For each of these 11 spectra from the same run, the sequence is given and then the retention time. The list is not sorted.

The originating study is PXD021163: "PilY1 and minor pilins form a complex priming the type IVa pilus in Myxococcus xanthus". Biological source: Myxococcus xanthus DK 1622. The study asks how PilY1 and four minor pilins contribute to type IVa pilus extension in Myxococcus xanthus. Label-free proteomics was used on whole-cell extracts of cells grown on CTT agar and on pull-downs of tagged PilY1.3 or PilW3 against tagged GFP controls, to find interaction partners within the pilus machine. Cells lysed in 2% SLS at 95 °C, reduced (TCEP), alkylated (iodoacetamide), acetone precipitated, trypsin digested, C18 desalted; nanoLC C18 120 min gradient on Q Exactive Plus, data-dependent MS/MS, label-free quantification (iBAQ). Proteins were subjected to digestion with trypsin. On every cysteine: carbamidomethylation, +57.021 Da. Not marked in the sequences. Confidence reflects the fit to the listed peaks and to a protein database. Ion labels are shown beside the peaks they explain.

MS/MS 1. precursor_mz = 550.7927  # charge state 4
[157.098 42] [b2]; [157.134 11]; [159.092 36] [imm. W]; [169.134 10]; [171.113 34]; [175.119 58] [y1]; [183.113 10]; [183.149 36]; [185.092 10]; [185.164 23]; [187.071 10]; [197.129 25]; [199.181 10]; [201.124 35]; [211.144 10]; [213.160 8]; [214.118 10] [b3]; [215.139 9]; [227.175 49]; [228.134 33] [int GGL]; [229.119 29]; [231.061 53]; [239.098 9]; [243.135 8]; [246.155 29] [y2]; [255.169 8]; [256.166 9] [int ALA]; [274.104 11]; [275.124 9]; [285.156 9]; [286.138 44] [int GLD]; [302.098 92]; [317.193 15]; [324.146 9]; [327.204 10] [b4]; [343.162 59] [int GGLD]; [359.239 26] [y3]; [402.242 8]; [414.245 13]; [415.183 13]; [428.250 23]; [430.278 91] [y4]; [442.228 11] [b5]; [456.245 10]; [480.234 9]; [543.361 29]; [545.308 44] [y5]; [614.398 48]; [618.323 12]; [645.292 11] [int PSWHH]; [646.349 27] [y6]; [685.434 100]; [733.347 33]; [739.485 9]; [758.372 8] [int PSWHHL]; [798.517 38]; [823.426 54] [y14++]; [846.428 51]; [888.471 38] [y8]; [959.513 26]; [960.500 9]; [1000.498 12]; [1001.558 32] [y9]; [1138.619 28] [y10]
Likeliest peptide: VGGLDLPSWHHLELTDALAR (very high)
Elution time: 83.2 minutes

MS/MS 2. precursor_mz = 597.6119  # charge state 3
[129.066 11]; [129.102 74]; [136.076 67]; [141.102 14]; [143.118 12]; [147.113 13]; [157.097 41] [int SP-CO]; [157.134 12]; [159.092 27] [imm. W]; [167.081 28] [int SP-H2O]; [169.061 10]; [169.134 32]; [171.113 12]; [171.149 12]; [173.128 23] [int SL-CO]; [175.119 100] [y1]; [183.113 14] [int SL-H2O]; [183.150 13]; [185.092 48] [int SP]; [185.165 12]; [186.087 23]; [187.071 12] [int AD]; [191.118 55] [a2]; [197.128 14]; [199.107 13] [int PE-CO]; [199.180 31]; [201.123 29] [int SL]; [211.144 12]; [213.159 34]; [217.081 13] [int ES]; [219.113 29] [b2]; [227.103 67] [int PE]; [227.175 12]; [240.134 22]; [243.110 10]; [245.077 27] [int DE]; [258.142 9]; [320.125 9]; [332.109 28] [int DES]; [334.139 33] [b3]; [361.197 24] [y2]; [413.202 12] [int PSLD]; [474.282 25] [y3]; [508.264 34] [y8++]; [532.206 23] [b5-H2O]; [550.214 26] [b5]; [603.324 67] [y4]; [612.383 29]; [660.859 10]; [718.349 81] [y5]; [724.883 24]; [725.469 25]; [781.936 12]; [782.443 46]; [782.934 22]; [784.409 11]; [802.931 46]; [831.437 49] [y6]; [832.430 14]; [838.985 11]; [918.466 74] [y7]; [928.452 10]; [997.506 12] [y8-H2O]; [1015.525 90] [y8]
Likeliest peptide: FADESPEPSLDELWR (very high)
Elution time: 81.5 minutes

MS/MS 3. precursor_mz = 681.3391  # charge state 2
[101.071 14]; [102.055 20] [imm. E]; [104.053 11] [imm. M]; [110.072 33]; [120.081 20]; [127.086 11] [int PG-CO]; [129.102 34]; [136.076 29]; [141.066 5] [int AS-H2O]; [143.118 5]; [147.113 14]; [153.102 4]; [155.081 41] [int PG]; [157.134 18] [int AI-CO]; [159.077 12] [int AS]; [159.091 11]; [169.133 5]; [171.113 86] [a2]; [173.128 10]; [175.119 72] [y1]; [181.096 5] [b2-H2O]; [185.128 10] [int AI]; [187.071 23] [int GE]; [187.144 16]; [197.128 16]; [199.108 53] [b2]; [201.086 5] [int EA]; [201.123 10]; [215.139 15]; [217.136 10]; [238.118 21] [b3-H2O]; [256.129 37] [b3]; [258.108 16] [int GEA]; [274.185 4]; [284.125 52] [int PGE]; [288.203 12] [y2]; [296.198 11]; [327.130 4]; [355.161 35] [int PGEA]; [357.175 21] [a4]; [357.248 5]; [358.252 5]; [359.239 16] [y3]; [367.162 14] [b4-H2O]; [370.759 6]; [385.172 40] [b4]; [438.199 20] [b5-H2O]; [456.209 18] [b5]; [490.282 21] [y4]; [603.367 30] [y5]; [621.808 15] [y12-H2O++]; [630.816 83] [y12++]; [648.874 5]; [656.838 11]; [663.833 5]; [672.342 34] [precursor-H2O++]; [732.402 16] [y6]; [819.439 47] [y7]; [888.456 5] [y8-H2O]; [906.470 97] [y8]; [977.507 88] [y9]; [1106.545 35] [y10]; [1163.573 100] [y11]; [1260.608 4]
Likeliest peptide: TPGEASSELMAIR (very high)
Elution time: 49.9 minutes

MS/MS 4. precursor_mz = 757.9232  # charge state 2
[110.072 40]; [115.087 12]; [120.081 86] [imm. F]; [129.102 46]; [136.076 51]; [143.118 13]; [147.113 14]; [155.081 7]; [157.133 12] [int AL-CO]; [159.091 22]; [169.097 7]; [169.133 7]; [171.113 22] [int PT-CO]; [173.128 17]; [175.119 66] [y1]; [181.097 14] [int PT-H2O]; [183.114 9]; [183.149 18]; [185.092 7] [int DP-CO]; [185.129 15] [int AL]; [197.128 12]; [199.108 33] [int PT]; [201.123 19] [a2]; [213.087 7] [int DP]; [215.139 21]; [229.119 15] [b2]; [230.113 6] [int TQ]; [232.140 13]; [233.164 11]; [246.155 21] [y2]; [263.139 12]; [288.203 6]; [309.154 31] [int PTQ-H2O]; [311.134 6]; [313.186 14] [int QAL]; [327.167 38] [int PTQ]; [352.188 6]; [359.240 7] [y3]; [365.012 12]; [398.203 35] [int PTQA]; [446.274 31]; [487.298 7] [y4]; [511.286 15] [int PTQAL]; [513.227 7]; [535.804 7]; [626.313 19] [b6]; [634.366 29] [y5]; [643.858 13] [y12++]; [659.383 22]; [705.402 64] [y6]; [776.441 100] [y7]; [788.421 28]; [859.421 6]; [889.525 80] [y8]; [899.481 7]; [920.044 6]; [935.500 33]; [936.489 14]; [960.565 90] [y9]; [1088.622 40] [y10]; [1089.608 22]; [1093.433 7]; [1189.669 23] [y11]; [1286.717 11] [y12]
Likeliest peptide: LDPTQALAAFQLAR (very high)
Elution time: 94.5 minutes

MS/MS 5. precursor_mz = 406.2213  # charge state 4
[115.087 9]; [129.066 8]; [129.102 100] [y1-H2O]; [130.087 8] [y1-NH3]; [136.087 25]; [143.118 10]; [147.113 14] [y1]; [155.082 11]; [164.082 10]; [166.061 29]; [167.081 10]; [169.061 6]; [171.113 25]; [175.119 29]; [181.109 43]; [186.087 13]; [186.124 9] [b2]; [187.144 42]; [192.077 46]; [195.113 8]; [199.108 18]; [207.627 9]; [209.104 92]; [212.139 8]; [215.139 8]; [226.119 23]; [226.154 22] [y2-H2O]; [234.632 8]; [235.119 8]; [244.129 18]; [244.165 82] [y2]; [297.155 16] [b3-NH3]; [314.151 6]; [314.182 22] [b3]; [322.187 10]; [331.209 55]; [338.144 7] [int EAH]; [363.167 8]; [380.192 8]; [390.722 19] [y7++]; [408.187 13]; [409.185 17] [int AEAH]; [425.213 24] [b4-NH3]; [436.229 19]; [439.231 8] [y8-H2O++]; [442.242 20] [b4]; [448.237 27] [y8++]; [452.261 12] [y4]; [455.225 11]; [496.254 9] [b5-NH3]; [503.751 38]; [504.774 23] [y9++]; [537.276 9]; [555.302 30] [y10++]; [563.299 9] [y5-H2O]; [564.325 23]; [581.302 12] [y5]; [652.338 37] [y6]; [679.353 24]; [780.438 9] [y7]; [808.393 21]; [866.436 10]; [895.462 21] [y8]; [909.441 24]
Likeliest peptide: KGQQATIDKAEAHPK (very high)
Likely also present: AHPTEDKNFR, 3+, precursor 405.54. Ions: y1 (175.119), b2 (209.104), y2 (322.187), y3 (436.229), y4 (564.325), y5 (679.353), y6 (808.393), y7 (909.441)
Elution time: 6.3 minutes

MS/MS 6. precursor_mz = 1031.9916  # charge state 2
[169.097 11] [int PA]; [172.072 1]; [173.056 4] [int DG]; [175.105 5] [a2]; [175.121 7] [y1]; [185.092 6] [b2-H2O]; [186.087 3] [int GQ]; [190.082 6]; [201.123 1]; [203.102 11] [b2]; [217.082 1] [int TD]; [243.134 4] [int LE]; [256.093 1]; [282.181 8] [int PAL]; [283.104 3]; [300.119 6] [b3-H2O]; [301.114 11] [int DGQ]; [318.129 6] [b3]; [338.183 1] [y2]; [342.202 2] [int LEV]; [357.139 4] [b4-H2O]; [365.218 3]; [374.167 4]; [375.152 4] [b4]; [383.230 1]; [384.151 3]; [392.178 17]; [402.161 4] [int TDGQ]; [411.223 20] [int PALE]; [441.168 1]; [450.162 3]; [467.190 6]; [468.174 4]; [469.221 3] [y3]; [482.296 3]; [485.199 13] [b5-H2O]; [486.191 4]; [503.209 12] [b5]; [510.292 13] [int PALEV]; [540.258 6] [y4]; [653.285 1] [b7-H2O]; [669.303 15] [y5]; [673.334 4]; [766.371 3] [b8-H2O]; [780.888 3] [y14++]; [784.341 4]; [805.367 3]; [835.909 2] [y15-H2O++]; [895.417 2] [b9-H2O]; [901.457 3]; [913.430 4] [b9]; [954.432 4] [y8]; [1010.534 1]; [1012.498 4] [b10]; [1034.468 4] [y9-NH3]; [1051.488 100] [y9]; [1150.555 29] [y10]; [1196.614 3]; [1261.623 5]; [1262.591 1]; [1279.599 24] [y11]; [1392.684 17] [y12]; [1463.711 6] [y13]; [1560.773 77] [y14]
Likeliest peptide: TTDGQPALEVPGLDEAMYR (very high)
Elution time: 78.6 minutes

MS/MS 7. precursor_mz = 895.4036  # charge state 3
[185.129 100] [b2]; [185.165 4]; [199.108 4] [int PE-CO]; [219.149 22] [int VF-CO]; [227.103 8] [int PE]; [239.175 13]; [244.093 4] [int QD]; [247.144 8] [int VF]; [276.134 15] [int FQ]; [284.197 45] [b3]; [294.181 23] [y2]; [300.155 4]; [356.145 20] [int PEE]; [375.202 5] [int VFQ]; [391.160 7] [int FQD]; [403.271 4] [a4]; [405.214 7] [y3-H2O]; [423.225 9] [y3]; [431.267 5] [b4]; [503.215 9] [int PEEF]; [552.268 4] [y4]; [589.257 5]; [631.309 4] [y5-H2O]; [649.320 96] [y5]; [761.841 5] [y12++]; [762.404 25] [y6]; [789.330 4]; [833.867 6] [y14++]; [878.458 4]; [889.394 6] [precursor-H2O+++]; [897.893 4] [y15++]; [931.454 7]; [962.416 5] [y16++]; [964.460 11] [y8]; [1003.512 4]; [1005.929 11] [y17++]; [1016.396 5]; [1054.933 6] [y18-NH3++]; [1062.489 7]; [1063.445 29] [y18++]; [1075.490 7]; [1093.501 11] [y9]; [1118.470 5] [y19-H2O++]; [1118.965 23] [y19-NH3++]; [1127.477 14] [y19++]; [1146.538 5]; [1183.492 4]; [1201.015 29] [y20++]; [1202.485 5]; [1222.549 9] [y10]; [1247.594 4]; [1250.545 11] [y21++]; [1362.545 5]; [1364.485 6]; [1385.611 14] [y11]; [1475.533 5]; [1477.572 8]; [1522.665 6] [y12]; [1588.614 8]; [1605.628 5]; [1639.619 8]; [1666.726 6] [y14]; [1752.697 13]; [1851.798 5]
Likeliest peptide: ALVFQDSEQGSHYEESDIPEEFK (very high)
Elution time: 64.6 minutes

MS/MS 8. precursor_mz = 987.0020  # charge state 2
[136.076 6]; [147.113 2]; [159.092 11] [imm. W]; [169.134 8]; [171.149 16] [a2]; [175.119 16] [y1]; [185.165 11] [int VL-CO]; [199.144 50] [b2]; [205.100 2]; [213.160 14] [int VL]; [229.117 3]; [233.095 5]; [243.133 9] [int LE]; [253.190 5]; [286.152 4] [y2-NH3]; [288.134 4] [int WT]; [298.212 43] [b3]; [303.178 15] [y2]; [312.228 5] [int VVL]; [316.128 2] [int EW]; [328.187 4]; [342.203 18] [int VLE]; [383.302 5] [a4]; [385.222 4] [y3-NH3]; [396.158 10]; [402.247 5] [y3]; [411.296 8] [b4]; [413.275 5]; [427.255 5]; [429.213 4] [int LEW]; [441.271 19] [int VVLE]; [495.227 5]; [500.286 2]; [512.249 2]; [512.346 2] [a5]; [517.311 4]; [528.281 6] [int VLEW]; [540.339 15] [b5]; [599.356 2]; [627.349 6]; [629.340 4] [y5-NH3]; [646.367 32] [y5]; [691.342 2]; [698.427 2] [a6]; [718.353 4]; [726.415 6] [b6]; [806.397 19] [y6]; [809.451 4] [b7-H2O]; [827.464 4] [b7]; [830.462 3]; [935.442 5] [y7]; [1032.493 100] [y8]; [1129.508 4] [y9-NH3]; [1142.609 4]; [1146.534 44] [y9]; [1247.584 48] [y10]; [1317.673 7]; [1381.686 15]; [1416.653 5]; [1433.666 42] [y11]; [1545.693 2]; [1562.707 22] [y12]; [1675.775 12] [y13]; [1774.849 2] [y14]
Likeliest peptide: VVVLEWTNPECPFVQR (very high)
Elution time: 85.7 minutes

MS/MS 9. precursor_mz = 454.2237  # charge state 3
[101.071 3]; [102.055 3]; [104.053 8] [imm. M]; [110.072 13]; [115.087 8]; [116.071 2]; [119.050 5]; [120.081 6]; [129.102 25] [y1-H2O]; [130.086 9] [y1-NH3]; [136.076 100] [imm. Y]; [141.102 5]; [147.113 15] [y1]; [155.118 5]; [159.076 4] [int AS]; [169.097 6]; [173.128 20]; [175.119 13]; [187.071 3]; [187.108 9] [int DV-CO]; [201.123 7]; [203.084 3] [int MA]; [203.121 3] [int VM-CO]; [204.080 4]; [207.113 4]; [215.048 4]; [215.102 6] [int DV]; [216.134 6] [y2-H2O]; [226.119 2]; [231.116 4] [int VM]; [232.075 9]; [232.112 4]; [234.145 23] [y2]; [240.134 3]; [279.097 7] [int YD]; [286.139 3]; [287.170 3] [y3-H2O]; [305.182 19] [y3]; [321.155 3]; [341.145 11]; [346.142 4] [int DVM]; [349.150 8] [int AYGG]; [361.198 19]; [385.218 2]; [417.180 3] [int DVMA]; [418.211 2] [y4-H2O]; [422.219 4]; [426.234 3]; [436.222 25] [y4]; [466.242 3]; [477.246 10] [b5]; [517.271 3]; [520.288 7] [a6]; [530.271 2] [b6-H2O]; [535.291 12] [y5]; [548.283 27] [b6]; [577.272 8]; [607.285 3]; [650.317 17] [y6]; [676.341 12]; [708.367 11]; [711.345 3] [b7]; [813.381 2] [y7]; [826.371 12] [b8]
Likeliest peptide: KAYGGAYDVMASK (very high)
Elution time: 28.4 minutes

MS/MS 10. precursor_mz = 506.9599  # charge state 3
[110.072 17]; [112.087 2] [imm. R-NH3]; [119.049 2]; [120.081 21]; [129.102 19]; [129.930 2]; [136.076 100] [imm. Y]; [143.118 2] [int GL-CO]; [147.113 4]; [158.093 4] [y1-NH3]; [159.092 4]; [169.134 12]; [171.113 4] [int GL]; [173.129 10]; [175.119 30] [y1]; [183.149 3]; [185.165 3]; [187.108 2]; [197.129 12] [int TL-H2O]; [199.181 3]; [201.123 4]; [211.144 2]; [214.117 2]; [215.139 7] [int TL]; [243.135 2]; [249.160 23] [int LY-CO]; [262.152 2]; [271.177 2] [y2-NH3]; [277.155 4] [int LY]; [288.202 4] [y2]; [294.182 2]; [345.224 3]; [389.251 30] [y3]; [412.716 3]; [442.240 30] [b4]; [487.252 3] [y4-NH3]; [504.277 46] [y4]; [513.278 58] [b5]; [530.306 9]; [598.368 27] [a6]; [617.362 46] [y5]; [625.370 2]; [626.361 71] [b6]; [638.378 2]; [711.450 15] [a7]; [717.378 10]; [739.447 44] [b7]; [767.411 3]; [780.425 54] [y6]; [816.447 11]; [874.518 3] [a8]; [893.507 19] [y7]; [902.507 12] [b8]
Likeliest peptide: RGLDAILYLDTLR (very high)
Elution time: 86.8 minutes

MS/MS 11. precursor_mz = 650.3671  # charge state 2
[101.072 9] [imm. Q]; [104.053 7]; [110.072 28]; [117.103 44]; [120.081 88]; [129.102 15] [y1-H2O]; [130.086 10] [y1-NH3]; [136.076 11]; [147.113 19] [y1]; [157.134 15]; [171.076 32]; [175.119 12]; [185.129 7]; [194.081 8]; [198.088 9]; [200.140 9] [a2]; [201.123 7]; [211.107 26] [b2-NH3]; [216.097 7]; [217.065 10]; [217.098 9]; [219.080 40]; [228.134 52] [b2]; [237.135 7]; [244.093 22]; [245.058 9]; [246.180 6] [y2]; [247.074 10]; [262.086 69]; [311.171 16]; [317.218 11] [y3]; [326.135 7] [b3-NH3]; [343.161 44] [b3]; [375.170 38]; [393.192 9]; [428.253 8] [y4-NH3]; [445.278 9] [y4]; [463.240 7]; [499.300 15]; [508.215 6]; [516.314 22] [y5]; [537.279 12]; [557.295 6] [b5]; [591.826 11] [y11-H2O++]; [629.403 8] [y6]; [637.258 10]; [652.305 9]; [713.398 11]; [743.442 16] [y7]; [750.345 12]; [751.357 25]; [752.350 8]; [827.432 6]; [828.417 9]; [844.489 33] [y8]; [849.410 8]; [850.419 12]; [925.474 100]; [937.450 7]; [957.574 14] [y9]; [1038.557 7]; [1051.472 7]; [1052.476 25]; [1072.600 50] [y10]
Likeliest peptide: VQDITNIAQAVK (very high)
Likely also present: M(+15.99)NLPDVDLGGPR, 2+, precursor 650.32. Ions: y1 (175.119), b2 (262.086), b3 (375.170), y5 (499.300), y7 (713.398), y8 (828.417), y9 (925.474), y10 (1038.557)
Elution time: 51.5 minutes